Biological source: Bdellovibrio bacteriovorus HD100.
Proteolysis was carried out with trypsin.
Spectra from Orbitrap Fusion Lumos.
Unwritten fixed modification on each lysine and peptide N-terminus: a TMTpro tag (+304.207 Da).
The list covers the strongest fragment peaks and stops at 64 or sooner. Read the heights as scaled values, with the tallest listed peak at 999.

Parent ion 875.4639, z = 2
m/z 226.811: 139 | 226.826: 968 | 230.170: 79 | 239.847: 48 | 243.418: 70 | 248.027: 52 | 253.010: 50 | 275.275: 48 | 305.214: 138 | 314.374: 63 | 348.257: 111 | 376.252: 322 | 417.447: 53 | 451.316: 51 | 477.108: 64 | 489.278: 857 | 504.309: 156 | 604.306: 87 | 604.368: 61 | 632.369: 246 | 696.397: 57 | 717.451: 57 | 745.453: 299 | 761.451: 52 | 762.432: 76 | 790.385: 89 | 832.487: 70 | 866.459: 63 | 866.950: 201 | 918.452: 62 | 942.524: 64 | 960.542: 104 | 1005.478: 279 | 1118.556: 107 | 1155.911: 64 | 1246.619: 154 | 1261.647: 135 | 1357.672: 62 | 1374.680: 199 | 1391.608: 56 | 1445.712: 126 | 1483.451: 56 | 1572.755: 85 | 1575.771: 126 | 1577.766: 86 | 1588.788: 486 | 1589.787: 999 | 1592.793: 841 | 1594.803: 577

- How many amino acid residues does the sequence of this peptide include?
  Residue count: 12.

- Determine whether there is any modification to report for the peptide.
  No, there is none to report.

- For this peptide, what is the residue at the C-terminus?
  Arginine [R].

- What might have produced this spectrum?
  AQQISQWDSNLR (0.99)

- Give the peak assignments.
  305.214 (tag ion), 348.257 (a_1), 376.252 (b_1), 489.278 (y_4), 504.309 (b_2), 604.306 (y_5), 604.368 (a_3), 632.369 (b_3), 745.453 (b_4), 790.385 (y_6), 832.487 (b_5), 866.459 (parent-H2O++), 866.950 (parent-NH3++), 918.452 (y_7), 942.524 (b_6-H2O), 960.542 (b_6), 1005.478 (y_8), 1118.556 (y_9), 1246.619 (y_10), 1261.647 (b_8), 1374.680 (y_11), 1445.712 (b_10-NH3)